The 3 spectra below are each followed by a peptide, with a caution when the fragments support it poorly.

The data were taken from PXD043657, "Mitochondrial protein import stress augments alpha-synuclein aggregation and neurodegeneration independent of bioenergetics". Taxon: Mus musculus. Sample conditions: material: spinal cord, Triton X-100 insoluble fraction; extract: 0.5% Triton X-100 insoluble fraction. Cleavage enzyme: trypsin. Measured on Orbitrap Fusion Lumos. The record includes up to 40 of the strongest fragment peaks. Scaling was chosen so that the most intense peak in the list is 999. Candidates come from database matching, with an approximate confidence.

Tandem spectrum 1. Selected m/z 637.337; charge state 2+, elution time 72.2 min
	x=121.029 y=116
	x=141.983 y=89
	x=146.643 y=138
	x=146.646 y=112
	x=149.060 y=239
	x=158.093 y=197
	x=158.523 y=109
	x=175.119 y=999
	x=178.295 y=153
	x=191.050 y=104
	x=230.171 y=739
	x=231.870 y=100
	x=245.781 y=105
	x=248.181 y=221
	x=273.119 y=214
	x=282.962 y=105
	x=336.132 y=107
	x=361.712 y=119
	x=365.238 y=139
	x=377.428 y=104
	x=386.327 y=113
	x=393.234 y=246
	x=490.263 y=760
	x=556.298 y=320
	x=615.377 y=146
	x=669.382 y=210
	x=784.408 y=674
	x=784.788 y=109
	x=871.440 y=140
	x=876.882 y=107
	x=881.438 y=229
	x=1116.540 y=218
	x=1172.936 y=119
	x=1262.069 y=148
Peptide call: [+229.1629]-YYLDSLDR
Estimated confidence: very high, 99%
Protein match: Guanine nucleotide-binding protein G(o) subunit alpha (Gnao1, P18872)
Peak assignments:
| m/z | ion |
|---|---|
| 158.093 | y1-NH3 |
| 175.119 | y1 |
| 230.171 | intact tag |
| 273.119 | y2-NH3 |
| 365.238 | a1 |
| 393.234 | b1 |
| 490.263 | y4 |
| 556.298 | b2 |
| 669.382 | b3 |
| 784.408 | b4 |
| 871.440 | b5 |
| 881.438 | y7 |

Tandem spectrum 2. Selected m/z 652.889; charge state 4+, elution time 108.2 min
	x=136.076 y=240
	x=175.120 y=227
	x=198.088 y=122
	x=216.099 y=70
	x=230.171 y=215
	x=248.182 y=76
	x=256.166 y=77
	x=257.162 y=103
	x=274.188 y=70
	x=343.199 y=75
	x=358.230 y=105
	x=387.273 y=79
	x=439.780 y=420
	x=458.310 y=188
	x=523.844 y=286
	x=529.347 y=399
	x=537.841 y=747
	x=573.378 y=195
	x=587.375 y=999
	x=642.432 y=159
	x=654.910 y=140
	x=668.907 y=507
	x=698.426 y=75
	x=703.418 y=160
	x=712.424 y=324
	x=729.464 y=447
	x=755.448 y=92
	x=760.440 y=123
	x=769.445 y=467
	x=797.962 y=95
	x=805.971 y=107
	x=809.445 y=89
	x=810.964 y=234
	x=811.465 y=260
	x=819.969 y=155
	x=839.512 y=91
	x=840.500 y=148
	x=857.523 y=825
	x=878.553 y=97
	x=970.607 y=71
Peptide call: [+229.1629]-QYK[+229.1629]PVVYSNTIQSLAAIVR
Estimated confidence: very high, 99%
Protein match: Guanine nucleotide-binding protein G(o) subunit alpha (Gnao1, P18872)
Peak assignments:
| m/z | ion |
|---|---|
| 136.076 | immonium Y |
| 175.120 | y1 |
| 198.088 | int(NT-H2O) |
| 216.099 | int(NT) |
| 230.171 | intact tag |
| 256.166 | int(LAA) |
| 257.162 | y2-NH3 |
| 274.188 | y2 |
| 343.199 | int(TIQ) |
| 358.230 | b1 |
| 387.273 | y3 |
| 439.780 | b3^2 |
| 458.310 | y4 |
| 529.347 | y5 |
| 537.841 | b5^2 |
| 587.375 | b6^2 |
| 642.432 | y6 |
| 668.907 | b7^2 |
| 703.418 | b8-H2O^2 |
| 712.424 | b8^2 |
| 729.464 | y7 |
| 760.440 | b9-H2O^2 |
| 769.445 | b9^2 |
| 810.964 | b10-H2O^2 |
| 811.465 | b10-H2O^2 isotope |
| 819.969 | b10^2 |
| 839.512 | y8-H2O |
| 840.500 | y8-NH3 |
| 857.523 | y8 |
| 878.553 | b3 |
| 970.607 | y9 |

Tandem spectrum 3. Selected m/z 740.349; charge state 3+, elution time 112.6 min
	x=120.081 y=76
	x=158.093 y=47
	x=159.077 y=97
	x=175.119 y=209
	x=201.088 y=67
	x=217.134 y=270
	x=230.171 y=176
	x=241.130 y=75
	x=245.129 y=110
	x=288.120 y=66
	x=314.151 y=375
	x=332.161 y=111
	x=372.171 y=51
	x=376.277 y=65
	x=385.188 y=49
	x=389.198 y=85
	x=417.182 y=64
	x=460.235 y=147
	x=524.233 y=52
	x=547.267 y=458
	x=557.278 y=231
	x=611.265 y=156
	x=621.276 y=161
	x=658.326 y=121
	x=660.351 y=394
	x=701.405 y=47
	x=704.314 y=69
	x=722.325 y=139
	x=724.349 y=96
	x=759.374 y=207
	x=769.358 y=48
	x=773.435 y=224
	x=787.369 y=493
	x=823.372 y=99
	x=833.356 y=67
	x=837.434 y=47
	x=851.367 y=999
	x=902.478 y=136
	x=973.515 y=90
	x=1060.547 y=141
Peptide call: [+229.1629]-M[+15.9949]EDTEPFSAELLSAMM[+15.9949]R
Estimated confidence: low, 60%
Other possibilities: [+229.1629]-M[+15.9949]EDTEPFSAELLSAM[+15.9949]MR (low, 40%)
The fragments leave the site open.
Protein match: Guanine nucleotide-binding protein G(o) subunit alpha (Gnao1, P18872)
Peak assignments, assuming the first:
| m/z | ion |
|---|---|
| 120.081 | immonium F |
| 158.093 | y1-NH3 |
| 175.119 | y1 |
| 230.171 | intact tag |
| 288.120 | int(SAE) |
| 314.151 | int(PFS-H2O) |
| 332.161 | int(PFS) |
| 389.198 | y3-CH4SO |
| 460.235 | y4-CH4SO |
| 524.233 | y4 |
| 547.267 | y5-CH4SO |
| 557.278 | b3-CH4SO |
| 611.265 | y5 |
| 621.276 | b3 |
| 658.326 | b4-CH4SO |
| 660.351 | y6-CH4SO |
| 704.314 | b4-H2O |
| 722.325 | b4 |
| 724.349 | y6 |
| 773.435 | y7-CH4SO |
| 787.369 | b5-CH4SO |
| 823.372 | a5 |
| 833.356 | b5-H2O |
| 837.434 | y7 |
| 851.367 | b5 |
| 902.478 | y8-CH4SO |
| 973.515 | y9-CH4SO |
| 1060.547 | y10-CH4SO |